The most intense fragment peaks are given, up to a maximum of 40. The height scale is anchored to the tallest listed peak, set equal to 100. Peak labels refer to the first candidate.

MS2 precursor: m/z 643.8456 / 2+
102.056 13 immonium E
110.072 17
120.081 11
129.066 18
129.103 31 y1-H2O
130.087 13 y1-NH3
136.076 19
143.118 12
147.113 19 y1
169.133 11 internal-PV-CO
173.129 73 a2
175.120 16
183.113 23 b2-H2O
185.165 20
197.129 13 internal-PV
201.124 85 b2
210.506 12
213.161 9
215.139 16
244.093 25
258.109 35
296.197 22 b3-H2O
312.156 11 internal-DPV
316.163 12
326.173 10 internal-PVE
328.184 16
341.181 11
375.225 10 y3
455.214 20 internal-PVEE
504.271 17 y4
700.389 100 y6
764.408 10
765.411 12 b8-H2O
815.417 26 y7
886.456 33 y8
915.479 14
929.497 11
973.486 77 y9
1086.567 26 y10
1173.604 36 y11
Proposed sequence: ISLSADPVEEVK
Posterior probability: 99%
Chemical formula: C56H95N13O21 | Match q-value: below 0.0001

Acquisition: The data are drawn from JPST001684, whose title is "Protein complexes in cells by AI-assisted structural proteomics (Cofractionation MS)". The origin of the sample is Bacillus subtilis subsp. subtilis str. 168. Experimental condition: strain: 168. Protease: trypsin. Instrument used: Q Exactive.